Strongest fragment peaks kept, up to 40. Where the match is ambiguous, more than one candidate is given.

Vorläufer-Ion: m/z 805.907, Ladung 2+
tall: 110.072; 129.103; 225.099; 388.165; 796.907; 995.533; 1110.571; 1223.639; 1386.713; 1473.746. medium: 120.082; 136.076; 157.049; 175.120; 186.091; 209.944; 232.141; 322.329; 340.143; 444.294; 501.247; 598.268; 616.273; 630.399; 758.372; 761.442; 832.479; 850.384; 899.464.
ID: HSYLDYAMSVIVGR, very strong, 99%
Modified residues: none
Formula: C72H111N19O21S
Share of listed intensity explained: 85%
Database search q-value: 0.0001
Annotated peaks: 110.072: imm. H, 136.076: imm. Y, 175.120: y1, 225.099: b2, 232.141: y2, 388.165: b3, 444.294: y4, 501.247: b4, 598.268: b5-H2O, 616.273: b5, 630.399: y6, 761.442: y7, 796.907: precursor-H2O^2, 832.479: y8, 850.384: b7, 995.533: y9, 1110.571: y10, 1223.639: y11, 1386.713: y12, 1473.746: y13

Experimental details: Biological source: Desulfofundulus sp. TPOSR. Sample conditions: strain: TPOSR (DSM 110707); genome: GCF_011393055.1; material: cells; treatment: lactate (20 mM) as electron donor; time: mid-exponential phase. Digestion: trypsin. The spectra come from Orbitrap Exploris 480, and fragmentation was by HCD.